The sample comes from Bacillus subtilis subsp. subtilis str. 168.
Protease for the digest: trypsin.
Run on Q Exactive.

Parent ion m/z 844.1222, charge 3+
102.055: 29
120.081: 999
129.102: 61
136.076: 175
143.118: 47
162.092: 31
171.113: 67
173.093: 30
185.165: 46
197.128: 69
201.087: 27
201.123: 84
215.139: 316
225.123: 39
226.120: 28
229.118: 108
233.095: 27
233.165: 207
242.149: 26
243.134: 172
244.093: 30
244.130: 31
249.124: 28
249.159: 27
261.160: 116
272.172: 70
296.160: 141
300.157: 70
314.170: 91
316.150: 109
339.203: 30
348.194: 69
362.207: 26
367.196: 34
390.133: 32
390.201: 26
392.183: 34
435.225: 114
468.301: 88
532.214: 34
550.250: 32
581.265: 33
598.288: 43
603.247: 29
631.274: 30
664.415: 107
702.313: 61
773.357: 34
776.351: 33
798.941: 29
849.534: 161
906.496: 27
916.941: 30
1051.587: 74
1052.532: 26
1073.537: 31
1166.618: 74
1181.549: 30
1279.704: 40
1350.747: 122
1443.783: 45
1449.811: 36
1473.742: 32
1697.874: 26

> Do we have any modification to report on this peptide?
Yep: deamidation on N16.

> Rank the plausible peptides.
ELAATSFLTFVALDSN[+0.9840]GKPVPVPR (prob. 98%)

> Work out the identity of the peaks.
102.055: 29 a1+
120.081: 999 imm. F
129.102: 61 ?
136.076: 175 ?
143.118: 47 int VA-CO
162.092: 31 ?
171.113: 67 int VA
173.093: 30 int AT
185.165: 46 ?
197.128: 69 int PV
201.087: 27 ?
201.123: 84 int LD-CO
215.139: 316 a2+
225.123: 39 b2-H2O+
226.120: 28 int AAT-H2O
229.118: 108 int LD
233.095: 27 ?
233.165: 207 int FL-CO
242.149: 26 ?
243.134: 172 b2+
244.093: 30 ?
244.130: 31 int AAT
249.124: 28 int TF
249.159: 27 ?
261.160: 116 int FL
272.172: 70 y2+
296.160: 141 b3-H2O+
300.157: 70 int ALD
314.170: 91 b3+
316.150: 109 int LDS
339.203: 30 ?
348.194: 69 int SFL
362.207: 26 int FLT
367.196: 34 b4-H2O+
390.133: 32 ?
390.201: 26 ?
392.183: 34 ?
435.225: 114 ?
468.301: 88 ?
532.214: 34 ?
550.250: 32 ?
581.265: 33 ?
598.288: 43 ?
603.247: 29 ?
631.274: 30 ?
664.415: 107 y6+
702.313: 61 ?
773.357: 34 ?
776.351: 33 ?
798.941: 29 y15++
849.534: 161 y8+
906.496: 27 ?
916.941: 30 ?
1051.587: 74 y10+
1052.532: 26 ?
1073.537: 31 ?
1166.618: 74 y11+
1181.549: 30 ?
1279.704: 40 y12+
1350.747: 122 y13+
1443.783: 45 ?
1449.811: 36 y14+
1473.742: 32 ?
1697.874: 26 ?

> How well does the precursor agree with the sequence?
We calculate m/z 844.1232, so the error is -1.2 ppm.

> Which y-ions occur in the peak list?
y2, y6, y8, y10, y11, y12, y13, y14 and y15.

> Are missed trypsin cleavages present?
Missed cleavages: none.

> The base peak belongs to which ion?
Assignment for m/z 120.081: imm. F, i.e. the immonium ion of phenylalanine.